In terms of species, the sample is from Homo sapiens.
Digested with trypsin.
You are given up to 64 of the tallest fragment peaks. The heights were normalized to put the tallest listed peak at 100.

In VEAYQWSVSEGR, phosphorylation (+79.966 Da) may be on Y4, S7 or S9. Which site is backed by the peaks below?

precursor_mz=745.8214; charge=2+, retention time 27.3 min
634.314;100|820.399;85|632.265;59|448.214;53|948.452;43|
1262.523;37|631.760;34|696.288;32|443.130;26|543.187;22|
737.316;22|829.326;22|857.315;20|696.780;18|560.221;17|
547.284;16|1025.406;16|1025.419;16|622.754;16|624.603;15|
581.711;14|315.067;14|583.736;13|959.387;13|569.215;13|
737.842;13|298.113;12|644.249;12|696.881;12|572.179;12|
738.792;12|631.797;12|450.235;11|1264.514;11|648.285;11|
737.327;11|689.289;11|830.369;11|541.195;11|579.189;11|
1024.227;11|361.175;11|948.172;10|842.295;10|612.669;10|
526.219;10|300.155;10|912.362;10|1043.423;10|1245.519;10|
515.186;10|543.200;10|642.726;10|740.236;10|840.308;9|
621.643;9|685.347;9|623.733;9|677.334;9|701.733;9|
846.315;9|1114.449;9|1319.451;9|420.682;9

Putting the modification on Y4 matches y6+ at 634.314, y7+ at 820.399 and y8+ at 948.452; putting it on S7 does not. Ion(s) y4+ at 448.214, y6+ at 634.314 and y7+ at 820.399: match for Y4, no match for S9. Y4 is the modified position, so the peptide reads VEAY[Phospho]QWSVSEGR.

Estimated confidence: very strong, 99%
Fragment annotation: y6+ 634.314; y7+ 820.399; y4+ 448.214; y8+ 948.452; y10+ 1262.523; y10++ 631.760; y11++ 696.288; internal AY[Phospho]Q 443.130; b4+ 543.187; precursor-NH3++ 737.316; a6+ 829.326; b6+ 857.315; y5+ 547.284; b8-H2O+ 1025.419; y10-H2O++ 622.754; internal EAY[Phospho]Q 572.179; b3+ 300.155; b8+ 1043.423; a4+ 515.186; b6-NH3+ 840.308